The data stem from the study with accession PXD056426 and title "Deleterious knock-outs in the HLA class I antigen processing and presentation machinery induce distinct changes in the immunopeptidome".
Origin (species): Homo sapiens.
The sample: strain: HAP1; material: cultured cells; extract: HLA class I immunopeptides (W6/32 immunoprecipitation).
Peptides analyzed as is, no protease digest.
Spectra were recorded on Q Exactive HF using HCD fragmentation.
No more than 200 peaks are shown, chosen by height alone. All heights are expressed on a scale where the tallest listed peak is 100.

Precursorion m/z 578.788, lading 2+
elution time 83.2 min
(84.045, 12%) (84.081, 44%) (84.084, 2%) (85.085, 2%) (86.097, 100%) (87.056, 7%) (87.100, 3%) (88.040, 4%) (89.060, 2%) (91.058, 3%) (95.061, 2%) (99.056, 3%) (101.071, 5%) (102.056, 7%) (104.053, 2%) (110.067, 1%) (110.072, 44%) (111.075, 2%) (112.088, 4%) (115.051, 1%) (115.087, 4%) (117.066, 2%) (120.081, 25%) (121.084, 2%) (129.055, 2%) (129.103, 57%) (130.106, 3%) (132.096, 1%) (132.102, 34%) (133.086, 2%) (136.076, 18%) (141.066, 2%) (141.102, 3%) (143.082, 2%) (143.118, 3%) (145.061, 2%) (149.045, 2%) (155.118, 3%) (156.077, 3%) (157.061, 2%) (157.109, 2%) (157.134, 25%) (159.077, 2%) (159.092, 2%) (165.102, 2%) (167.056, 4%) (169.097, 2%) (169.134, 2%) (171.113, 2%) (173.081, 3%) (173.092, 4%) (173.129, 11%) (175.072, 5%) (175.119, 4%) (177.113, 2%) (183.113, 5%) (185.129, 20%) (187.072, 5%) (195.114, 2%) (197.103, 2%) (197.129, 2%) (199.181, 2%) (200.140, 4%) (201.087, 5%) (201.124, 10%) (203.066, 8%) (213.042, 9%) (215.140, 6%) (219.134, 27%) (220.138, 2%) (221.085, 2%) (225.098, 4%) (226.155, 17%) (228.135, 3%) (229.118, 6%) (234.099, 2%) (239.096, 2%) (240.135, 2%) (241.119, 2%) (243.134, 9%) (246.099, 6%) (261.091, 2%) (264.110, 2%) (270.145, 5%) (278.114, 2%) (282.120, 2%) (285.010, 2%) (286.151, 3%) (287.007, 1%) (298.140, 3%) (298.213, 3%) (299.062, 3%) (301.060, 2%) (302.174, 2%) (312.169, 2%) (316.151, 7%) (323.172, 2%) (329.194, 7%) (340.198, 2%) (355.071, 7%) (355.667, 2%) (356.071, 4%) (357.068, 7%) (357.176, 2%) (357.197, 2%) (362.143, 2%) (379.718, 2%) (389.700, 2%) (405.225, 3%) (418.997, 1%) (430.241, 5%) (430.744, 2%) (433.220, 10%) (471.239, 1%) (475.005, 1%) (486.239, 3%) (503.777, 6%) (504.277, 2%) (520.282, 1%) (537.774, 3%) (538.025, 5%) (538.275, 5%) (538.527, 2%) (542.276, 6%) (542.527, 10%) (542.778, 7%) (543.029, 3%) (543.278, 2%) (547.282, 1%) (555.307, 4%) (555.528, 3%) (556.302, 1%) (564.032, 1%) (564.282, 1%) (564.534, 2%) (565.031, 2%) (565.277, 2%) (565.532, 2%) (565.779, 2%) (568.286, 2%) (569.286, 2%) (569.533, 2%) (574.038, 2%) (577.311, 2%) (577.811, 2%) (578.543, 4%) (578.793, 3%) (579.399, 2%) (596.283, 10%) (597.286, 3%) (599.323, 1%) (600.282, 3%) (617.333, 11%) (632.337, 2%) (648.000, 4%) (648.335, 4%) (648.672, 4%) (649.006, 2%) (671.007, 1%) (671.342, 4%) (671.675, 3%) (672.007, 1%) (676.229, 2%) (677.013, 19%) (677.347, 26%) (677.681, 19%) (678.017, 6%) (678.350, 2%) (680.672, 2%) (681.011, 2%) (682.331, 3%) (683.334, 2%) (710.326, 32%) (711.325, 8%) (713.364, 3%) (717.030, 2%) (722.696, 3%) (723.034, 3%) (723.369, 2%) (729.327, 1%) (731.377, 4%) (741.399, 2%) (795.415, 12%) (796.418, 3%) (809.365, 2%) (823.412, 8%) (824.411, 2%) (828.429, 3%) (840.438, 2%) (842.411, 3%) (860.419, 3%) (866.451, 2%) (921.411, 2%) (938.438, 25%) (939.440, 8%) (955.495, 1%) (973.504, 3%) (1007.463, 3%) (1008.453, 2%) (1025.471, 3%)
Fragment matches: 84.045 (immonium E-H2O), 86.097 (immonium L/I), 87.056 (immonium N), 87.100 (immonium L/I isotope), 88.040 (immonium D), 102.056 (immonium E), 112.088 (immonium R-NH3), 120.081 (immonium F), 121.084 (immonium F isotope), 132.102 (y1), 136.076 (immonium Y), 201.124 (y2-H2O), 219.134 (y2), 220.138 (y2 isotope), 286.151 (b2), 316.151 (y3-H2O), 355.667 (b5 2+), 405.225 (a3), 433.220 (b3), 568.286 (a4), 596.283 (b4), 597.286 (b4 isotope), 682.331 (a5), 683.334 (a5 isotope), 710.326 (b5), 711.325 (b5 isotope), 795.415 (a6), 796.418 (a6 isotope), 823.412 (b6), 824.411 (b6 isotope), 921.411 (b7-NH3), 938.438 (b7), 939.440 (b7 isotope), 1007.463 (b8-H2O), 1008.453 (b8-NH3), 1025.471 (b8)
Top hit: REFYNLDSL
Confidence: 0.99
Modifications: none
Chemical formula: C52H77N13O17
Theoretical neutral mass: 1155.5560 Da
Matched intensity: 36%
Cleavages seen: 7 of 8
Source protein: Cytoplasmic dynein 2 heavy chain 1 (DYNC2H1, Q8NCM8)
Precursor neutral mass: 1155.561 Da
Residues the ladder does not order: R1-E2
Looks chimeric with: ALLENPKMEL, 2+, precursor 579.32. Ions: 185.129 (b2), 298.213 (b3), 520.282 (y4), 617.333 (y5), 731.377 (y6), 860.419 (y7), 973.504 (y8)